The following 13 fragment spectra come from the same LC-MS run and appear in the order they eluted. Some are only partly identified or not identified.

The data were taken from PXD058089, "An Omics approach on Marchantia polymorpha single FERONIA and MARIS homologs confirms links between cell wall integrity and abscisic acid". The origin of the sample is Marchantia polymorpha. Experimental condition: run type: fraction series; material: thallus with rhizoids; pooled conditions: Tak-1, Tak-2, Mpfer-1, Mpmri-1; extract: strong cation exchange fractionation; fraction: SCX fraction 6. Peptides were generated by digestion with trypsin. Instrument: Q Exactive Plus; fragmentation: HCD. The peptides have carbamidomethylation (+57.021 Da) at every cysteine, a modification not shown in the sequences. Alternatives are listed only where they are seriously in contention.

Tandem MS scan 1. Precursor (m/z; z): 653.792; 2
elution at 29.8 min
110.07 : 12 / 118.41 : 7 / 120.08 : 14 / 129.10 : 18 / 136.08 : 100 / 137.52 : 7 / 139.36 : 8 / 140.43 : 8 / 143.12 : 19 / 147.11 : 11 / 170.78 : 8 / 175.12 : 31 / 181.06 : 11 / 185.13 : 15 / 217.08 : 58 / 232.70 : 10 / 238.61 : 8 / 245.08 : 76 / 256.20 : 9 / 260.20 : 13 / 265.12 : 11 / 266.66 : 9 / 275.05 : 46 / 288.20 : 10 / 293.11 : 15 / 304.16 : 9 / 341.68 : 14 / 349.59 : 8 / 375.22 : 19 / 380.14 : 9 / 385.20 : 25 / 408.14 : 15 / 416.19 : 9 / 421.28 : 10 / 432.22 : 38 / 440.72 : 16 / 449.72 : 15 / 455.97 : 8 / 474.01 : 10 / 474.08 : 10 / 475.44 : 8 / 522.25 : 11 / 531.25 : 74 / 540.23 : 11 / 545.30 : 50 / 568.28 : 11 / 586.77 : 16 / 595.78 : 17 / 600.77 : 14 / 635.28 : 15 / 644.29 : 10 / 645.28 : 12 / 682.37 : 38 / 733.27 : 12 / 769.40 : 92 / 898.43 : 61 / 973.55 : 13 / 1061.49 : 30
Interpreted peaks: no ion series assigned
Assignment: unknown
Measured neutral mass: 1305.569 Da

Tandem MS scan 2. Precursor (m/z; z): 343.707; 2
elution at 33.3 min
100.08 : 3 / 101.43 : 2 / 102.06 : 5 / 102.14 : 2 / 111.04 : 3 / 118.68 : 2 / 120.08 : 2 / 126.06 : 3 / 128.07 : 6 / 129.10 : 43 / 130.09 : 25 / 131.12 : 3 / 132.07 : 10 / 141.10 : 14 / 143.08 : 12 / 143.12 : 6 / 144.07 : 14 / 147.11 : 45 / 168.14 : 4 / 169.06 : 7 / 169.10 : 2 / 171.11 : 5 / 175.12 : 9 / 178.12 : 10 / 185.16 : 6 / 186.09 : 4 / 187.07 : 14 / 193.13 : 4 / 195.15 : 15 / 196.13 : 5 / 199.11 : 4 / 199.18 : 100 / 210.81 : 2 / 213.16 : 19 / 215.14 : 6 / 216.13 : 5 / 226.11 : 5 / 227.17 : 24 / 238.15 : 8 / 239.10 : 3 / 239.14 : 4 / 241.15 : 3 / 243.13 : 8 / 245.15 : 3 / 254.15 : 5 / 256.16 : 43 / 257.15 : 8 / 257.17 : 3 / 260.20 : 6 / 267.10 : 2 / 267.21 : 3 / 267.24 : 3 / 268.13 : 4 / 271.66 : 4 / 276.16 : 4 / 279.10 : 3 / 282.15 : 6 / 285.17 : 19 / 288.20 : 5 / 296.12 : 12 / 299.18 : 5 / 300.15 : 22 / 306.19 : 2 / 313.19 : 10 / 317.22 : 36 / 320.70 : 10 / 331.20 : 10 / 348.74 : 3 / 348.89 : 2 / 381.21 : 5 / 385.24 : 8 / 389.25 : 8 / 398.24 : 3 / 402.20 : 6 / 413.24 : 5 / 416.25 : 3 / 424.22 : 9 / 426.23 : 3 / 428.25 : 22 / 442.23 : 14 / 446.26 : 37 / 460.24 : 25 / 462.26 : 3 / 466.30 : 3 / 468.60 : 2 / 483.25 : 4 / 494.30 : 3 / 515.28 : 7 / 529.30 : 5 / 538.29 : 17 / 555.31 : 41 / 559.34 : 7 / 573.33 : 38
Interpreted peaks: no ion series assigned
Assignment: no peptide assigned
Measured neutral mass: 685.399 Da

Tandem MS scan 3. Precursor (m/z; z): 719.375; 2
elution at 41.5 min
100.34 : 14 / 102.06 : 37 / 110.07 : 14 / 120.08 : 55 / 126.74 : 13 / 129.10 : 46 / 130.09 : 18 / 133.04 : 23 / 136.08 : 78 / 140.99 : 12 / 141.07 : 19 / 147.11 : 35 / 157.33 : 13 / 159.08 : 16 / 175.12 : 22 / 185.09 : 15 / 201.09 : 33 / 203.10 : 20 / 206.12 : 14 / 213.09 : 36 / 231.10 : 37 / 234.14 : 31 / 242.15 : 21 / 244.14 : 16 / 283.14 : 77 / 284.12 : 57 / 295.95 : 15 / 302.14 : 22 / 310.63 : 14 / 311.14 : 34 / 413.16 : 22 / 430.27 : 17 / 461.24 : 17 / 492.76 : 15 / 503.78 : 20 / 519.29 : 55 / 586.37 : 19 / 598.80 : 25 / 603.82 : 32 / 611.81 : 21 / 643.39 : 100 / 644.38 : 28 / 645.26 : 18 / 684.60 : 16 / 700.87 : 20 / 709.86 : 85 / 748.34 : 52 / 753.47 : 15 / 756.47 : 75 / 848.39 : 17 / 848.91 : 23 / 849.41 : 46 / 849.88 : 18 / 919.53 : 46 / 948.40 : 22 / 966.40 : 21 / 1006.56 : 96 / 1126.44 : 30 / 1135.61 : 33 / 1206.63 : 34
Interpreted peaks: no ion series assigned
Assignment: unknown
Measured neutral mass: 1436.735 Da

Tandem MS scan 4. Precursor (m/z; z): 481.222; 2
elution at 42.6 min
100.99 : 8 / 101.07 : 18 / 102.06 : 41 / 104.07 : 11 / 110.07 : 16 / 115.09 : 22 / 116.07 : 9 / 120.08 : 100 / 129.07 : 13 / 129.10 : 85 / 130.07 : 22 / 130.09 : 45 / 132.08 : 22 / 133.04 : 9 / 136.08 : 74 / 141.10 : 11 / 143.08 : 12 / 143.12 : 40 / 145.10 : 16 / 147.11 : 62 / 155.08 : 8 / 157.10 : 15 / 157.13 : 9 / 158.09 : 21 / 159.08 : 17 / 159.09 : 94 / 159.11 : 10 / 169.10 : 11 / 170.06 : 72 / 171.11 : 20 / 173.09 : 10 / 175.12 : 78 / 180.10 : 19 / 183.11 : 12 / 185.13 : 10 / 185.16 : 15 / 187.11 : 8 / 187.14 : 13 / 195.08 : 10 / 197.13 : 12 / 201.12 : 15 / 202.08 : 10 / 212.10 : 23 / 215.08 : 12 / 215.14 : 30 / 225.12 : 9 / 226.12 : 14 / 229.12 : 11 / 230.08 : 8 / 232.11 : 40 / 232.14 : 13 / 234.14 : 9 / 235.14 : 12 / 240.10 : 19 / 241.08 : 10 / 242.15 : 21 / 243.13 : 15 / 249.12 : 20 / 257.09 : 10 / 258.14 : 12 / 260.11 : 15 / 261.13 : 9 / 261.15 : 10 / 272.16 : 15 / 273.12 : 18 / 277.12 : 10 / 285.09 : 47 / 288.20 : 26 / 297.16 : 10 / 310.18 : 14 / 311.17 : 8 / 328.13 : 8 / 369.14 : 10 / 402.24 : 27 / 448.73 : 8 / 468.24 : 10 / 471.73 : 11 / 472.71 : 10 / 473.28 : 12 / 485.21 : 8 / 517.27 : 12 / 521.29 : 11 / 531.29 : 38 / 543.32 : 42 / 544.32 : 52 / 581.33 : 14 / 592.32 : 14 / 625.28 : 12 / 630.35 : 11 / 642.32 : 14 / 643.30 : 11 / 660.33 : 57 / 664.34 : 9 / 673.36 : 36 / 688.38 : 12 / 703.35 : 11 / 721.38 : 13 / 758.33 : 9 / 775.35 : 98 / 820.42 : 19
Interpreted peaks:
175.12 y1
288.20 y2
402.24 y3
531.29 y4
660.33 y5
775.35 y6
158.09 y1-NH3
642.32 y5-H2O
643.30 y5-NH3
758.33 y6-NH3
472.71 parent-NH3²⁺
102.06 imm E
159.09 imm W
Assignment: WDEENLR
ID confidence: firm
PTMs: none
Chemical formula: C41H60N12O15
Monoisotopic mass: 960.4301 Da
Intensity explained: 24%
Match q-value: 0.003
Measured neutral mass: 960.429 Da

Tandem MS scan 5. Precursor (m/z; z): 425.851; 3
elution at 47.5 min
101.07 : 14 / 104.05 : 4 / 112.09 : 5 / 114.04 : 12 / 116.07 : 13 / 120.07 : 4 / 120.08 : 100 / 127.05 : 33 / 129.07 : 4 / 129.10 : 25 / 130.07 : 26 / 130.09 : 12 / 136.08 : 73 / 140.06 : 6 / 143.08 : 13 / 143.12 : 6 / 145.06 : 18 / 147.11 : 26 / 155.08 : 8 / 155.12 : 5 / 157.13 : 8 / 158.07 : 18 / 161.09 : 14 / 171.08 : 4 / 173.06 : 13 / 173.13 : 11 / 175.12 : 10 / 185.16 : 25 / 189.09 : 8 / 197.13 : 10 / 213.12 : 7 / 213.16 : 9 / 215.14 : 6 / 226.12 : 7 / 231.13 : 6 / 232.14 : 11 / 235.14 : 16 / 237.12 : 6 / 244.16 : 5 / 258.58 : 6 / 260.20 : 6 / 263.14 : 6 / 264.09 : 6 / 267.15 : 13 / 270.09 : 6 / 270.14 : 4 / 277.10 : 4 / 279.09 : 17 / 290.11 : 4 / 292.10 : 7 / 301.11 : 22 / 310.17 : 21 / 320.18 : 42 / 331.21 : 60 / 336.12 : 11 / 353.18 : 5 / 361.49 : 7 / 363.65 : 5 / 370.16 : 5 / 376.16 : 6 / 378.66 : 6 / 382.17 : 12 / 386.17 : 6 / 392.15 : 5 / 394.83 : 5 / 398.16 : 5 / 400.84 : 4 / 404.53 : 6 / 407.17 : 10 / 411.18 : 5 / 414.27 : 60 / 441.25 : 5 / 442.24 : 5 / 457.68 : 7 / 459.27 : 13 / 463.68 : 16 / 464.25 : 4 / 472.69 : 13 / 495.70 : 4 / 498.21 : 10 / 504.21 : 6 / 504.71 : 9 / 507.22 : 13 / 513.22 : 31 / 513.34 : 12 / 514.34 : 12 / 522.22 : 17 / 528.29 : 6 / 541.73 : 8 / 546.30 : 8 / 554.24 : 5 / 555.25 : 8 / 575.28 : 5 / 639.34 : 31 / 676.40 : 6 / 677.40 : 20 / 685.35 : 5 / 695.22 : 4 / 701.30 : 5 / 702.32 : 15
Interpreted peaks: no ion series assigned
Assignment: no confident match
Measured neutral mass: 1274.531 Da

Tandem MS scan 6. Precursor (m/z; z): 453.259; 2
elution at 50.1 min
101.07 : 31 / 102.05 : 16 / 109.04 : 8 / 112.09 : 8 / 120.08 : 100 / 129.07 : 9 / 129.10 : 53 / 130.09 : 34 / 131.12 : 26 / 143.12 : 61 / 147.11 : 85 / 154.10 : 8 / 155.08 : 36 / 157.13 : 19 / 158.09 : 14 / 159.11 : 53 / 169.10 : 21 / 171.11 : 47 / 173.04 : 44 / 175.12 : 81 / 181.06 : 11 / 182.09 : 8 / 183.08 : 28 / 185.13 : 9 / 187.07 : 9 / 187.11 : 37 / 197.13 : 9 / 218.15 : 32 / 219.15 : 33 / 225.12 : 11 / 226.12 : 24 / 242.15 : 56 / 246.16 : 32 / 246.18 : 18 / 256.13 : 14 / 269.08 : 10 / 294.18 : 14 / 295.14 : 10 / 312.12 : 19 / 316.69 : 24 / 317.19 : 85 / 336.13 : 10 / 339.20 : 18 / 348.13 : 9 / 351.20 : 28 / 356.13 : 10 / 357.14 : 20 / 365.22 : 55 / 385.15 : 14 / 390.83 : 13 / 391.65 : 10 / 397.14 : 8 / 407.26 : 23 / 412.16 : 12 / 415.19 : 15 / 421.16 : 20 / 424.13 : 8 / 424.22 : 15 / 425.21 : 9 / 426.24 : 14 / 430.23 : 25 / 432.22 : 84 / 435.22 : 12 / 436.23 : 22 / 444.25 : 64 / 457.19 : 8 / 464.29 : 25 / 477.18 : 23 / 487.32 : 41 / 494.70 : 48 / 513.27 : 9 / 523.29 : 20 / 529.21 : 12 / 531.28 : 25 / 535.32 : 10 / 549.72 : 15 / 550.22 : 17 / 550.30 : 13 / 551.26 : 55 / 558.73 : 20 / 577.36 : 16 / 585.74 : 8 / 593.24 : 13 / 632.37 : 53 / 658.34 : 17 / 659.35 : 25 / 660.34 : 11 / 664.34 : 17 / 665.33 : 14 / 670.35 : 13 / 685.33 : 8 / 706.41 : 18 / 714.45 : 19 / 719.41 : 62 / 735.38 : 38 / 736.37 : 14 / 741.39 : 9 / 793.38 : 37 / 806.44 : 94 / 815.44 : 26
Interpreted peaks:
147.11 y1
294.18 y2
407.26 y3
535.32 y4
632.37 y5
316.69 y5²⁺
719.41 y6
806.44 y7
187.11 b2
129.10 y1-H2O
130.09 y1-NH3
351.20 y6-H2O²⁺
169.10 b2-H2O
256.13 b3-H2O
741.39 b7-H2O
159.11 a2
444.25 parent-H2O²⁺
339.20 PQL internal
426.24 SPQL internal
101.07 imm Q
120.08 imm F
Assignment: VSSPQLFK
ID confidence: firm
PTMs: none
Chemical formula: C42H68N10O12
Monoisotopic mass: 904.5018 Da
Intensity explained: 32%
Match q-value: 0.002
Measured neutral mass: 904.503 Da
Probable second peptide in the scan: LGADFVER (2+), giving b2 171.11, y1 175.12, b3 242.15, y4 550.30, y5 665.33, y7 793.38

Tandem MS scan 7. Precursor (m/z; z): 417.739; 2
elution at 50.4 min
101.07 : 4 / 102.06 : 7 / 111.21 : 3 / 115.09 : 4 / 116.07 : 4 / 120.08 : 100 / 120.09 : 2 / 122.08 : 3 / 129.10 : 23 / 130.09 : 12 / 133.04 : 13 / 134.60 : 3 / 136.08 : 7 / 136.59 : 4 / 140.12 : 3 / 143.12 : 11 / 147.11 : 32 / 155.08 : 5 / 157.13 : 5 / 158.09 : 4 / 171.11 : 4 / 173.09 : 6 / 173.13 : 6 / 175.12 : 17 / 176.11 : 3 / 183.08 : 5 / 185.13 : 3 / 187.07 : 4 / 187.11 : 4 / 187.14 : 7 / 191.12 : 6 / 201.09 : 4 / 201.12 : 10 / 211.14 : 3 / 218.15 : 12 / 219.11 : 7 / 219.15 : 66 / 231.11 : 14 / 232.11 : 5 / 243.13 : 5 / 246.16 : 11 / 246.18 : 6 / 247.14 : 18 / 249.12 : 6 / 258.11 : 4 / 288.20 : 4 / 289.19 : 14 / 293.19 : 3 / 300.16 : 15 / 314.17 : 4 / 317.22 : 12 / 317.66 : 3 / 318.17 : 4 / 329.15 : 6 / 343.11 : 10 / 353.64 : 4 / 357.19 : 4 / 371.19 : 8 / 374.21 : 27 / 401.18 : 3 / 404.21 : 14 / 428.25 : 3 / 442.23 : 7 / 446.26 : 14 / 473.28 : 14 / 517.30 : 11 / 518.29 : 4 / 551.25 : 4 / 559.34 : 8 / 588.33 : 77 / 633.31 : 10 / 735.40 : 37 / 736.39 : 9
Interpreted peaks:
147.11 y1
218.15 y2
289.19 y3
404.21 y4
517.30 y5
588.33 y6
735.40 y7
247.14 b2
129.10 y1-H2O
130.09 y1-NH3
201.12 y2-NH3
219.15 a2
157.13 AL-CO internal
185.13 AL internal
187.07 DA internal
191.12 FA-CO internal
219.11 FA internal
258.11 DAA internal
300.16 ALD internal
371.19 ALDA internal
120.08 imm F
Assignment: VFALDAAK
ID confidence: good
Lower-ranked matches: VFAAEGIK (speculative)
More than one sequence is compatible with the scan.
PTMs: none
Chemical formula: C39H63N9O11
Monoisotopic mass: 833.4647 Da
Intensity explained: 58%
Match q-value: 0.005
Measured neutral mass: 833.463 Da

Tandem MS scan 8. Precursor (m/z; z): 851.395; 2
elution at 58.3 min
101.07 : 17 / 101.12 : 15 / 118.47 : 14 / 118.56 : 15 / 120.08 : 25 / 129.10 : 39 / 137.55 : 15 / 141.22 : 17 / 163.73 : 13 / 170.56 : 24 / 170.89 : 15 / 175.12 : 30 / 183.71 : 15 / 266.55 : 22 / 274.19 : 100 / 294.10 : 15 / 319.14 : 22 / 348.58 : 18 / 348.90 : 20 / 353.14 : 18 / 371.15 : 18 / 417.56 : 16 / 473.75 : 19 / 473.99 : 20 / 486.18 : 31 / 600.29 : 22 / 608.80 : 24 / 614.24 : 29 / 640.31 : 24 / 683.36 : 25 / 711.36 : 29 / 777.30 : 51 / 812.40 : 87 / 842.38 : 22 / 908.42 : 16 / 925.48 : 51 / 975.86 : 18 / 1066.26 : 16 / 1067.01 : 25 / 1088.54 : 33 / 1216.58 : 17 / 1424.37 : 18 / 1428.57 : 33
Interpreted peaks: no ion series assigned
Assignment: none found
Measured neutral mass: 1700.775 Da

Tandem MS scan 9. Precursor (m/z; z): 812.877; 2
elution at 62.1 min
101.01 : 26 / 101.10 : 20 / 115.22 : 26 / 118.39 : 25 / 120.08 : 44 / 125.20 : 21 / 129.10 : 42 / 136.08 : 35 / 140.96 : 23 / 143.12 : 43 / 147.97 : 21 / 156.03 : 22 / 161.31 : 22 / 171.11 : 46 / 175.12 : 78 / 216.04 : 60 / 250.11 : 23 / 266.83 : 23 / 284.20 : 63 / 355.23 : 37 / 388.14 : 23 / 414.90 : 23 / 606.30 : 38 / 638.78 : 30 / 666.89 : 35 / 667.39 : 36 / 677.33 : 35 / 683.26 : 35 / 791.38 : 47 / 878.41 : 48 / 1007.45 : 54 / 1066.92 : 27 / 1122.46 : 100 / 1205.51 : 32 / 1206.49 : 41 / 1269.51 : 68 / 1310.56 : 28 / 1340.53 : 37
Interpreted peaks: no ion series assigned
Assignment: none found
Measured neutral mass: 1623.739 Da

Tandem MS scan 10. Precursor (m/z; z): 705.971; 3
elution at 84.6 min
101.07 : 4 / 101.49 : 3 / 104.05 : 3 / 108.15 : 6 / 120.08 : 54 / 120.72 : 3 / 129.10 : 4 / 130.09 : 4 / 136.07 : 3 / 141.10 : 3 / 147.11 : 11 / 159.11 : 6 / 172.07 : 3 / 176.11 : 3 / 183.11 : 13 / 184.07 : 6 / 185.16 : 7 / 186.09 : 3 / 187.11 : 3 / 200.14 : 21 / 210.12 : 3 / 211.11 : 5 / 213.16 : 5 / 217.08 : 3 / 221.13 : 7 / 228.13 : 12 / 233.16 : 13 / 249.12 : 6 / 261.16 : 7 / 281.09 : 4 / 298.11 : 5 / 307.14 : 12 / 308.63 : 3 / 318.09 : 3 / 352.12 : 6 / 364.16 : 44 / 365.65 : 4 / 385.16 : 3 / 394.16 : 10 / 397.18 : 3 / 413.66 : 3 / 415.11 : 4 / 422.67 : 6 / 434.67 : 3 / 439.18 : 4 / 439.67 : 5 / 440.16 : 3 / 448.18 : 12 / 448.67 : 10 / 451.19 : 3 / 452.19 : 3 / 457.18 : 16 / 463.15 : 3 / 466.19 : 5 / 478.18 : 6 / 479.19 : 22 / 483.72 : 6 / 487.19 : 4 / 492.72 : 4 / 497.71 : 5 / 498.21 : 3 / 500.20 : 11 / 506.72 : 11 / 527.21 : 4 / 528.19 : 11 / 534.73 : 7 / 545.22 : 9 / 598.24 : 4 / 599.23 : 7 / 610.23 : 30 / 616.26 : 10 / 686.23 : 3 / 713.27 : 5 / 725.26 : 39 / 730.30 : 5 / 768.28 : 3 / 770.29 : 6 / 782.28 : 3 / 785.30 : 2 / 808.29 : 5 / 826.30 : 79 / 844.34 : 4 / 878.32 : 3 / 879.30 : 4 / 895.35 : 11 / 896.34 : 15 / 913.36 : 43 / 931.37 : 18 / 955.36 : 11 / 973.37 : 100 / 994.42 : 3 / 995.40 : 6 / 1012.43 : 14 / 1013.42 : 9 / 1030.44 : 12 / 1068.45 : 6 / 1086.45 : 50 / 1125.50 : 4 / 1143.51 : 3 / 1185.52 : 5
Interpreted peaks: no ion series assigned
Assignment: unknown
Measured neutral mass: 2114.891 Da

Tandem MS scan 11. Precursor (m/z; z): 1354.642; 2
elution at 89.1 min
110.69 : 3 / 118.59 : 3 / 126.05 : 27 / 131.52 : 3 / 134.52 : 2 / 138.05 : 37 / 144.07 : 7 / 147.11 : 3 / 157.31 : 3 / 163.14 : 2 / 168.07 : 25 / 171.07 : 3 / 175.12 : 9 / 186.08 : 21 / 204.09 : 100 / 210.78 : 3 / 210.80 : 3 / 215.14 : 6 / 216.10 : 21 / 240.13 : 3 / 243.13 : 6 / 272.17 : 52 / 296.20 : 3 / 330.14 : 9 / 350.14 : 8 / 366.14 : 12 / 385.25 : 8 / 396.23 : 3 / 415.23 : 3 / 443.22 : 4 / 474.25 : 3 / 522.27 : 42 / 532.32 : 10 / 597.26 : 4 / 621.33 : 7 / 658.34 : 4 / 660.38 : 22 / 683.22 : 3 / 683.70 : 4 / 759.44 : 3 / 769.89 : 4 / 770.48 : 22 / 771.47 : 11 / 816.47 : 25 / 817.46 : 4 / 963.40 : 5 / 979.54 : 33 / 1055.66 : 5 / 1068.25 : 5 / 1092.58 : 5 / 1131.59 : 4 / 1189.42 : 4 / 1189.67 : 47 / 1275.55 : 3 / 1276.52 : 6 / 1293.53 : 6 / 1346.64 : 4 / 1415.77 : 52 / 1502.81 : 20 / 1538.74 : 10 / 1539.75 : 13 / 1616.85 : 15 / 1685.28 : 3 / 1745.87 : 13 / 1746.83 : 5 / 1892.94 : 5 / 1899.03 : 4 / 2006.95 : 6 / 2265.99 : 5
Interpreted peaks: no ion series assigned
Assignment: none found
Measured neutral mass: 2707.269 Da

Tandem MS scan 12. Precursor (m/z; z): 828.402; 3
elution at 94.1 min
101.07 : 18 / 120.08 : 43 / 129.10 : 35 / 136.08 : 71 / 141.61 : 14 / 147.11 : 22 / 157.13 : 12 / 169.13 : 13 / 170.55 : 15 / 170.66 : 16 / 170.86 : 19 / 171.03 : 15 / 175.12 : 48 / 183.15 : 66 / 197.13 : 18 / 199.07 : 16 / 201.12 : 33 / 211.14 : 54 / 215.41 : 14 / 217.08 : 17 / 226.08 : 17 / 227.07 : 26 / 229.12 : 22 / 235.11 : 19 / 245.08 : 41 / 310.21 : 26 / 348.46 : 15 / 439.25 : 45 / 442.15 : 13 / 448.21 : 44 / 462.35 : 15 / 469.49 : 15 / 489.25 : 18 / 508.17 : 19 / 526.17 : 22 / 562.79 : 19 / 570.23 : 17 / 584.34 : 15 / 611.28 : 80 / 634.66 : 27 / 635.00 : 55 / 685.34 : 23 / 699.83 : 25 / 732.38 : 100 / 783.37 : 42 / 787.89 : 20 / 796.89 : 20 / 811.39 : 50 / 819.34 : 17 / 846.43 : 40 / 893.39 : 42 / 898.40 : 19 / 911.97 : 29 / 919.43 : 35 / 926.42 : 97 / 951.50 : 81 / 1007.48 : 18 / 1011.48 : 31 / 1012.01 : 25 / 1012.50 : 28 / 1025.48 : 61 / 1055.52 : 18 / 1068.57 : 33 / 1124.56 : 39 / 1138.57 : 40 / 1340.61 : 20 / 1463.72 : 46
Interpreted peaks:
175.12 y1
448.21 y4
611.28 y5
811.39 y7
926.42 y8
1025.48 y9
1138.57 y10
911.97 y16²⁺
1012.01 y18²⁺
1055.52 y19²⁺
245.08 b2
1007.48 y9-H2O
227.07 b2-H2O
217.08 a2
101.07 imm Q
136.08 imm Y
Assignment: EDESTVEDLKQALVDSLYGTDR
ID confidence: firm
PTMs: none
Chemical formula: C104H167N27O43
Monoisotopic mass: 2482.1711 Da
Intensity explained: 32%
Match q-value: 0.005
Measured neutral mass: 2482.184 Da

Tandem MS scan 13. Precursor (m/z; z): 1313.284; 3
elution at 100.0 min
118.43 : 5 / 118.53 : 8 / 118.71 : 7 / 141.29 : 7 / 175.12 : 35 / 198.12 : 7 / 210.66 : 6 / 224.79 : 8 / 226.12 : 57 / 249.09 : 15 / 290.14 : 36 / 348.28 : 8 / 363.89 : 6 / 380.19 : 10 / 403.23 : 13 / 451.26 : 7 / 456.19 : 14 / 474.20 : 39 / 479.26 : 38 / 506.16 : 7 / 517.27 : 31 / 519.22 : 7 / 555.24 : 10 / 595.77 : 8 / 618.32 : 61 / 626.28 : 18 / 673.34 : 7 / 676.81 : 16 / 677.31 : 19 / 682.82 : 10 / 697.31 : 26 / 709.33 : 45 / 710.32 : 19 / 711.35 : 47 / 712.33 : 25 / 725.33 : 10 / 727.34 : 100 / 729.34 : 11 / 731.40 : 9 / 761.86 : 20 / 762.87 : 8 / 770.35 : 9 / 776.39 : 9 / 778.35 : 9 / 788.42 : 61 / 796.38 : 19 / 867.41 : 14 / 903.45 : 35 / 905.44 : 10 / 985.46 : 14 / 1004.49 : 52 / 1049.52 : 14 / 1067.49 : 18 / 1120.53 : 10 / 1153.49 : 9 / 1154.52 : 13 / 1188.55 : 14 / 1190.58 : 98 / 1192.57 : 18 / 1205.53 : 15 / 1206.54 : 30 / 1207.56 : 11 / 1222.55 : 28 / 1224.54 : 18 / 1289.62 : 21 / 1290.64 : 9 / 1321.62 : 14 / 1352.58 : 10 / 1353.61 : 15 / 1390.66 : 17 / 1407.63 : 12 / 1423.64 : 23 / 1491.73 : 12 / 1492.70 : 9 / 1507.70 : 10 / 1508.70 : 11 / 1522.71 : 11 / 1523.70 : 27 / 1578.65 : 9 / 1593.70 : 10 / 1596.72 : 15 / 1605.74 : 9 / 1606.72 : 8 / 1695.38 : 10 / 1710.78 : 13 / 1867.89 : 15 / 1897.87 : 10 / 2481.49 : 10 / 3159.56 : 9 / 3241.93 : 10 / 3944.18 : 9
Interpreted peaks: no ion series assigned
Assignment: not identified
Measured neutral mass: 3936.830 Da